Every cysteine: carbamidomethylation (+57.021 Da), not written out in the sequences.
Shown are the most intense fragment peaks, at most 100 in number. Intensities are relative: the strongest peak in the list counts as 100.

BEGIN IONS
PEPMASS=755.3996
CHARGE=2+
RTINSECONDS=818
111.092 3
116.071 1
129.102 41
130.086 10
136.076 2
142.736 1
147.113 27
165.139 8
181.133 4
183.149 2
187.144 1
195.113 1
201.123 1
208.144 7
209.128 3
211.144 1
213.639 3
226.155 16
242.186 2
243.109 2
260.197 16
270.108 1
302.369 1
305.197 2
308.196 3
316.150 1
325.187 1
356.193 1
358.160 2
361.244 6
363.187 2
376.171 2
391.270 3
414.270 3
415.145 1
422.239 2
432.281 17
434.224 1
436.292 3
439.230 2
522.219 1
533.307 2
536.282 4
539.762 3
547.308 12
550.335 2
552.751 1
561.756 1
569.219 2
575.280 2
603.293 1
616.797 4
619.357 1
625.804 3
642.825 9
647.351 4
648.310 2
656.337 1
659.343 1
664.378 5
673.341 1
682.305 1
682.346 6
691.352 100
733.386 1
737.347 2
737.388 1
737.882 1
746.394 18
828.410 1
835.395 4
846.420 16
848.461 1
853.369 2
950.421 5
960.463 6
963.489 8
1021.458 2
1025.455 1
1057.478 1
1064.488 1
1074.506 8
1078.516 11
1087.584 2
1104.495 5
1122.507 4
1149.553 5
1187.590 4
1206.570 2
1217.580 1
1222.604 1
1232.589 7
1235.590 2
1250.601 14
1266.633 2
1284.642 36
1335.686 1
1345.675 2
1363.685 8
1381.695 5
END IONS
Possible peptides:
1) KPPINNPSDDATIK - near certain, 99%
Backbone bonds with an ion: 12 of 13 | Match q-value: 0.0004 | Observed mass: 1508.785 Da
Peak annotations:
ion	m/z
y1-H2O	129.10
y1-NH3	130.09
y1	147.11
PI-CO internal	183.15
PP internal	195.11
b2-H2O	208.14
b2-NH3	209.13
PI internal	211.14
b2	226.16
y2-H2O	242.19
y2	260.20
b3-H2O	305.20
PPI internal	308.20
PIN internal	325.19
y3	361.24
y4-H2O	414.27
PSDD internal	415.15
PPIN internal	422.24
y4	432.28
b4	436.29
PINN internal	439.23
b5-NH3	533.31
PPINN internal	536.28
b10++	539.76
y5	547.31
b5	550.34
b11++	575.28
b12-H2O++	616.80
b12++	625.80
y12++	642.83
b6-NH3	647.35
b6	664.38
b13-H2O++	673.34
b13++	682.35
y13++	691.35
precursor-H2O++	746.39
y8-H2O	828.41
y8	846.42
b8	848.46
y9	960.46
b9	963.49
y10-NH3	1057.48
y10	1074.51
b10	1078.52
b11	1149.55
y11	1187.59
a12	1222.60
b12-H2O	1232.59
b12	1250.60
y12-H2O	1266.63
y12	1284.64
a13	1335.69
b13-H2O	1345.68
b13	1363.69
y13	1381.70

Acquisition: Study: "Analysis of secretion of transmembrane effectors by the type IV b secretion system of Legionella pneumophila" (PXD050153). The sample under study is from Legionella pneumophila. Digestion was done with trypsin. Fragment spectra were generated by HCD and measured on Q Exactive.